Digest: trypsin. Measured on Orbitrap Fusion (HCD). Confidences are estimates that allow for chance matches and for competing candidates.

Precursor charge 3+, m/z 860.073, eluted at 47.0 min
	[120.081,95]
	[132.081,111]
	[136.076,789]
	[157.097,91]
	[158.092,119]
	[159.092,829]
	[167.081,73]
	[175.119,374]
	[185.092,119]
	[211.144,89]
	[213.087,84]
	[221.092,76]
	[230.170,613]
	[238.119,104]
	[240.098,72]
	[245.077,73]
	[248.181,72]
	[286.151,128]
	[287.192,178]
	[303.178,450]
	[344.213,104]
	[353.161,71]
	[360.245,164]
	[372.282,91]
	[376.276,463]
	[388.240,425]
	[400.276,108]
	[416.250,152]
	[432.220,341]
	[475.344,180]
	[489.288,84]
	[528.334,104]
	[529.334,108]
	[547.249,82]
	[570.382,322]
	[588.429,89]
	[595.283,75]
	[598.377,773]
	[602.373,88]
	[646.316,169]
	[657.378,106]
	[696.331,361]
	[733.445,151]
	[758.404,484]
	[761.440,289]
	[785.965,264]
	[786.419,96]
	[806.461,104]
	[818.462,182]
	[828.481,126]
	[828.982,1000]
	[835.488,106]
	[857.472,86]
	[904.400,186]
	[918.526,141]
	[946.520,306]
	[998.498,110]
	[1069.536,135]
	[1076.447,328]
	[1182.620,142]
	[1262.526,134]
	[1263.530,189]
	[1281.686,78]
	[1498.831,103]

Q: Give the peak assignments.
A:
Y immonium	136.076
internal PS-CO	157.097
y1-NH3	158.092
W immonium	159.092
internal PS-H2O	167.081
y1	175.119
internal PS	185.092
internal PL	211.144
internal YG	221.092
tag ion	230.170
internal DE	245.077
y2-NH3	286.151
b1	287.192
y2	303.178
a2	360.245
b2	388.240
y3	432.220
y4	547.249
a4	570.382
b4	598.377
y5	646.316
a5	733.445
b5	761.440
b6	818.462
y7	904.400
a7	918.526
b7	946.520
y9	1076.447
y10	1262.526
y10 iso1	1263.530

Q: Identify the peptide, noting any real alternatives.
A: (tmt)-GTPLYGQPSWWGDEEVDEQR
ID confidence: 0.99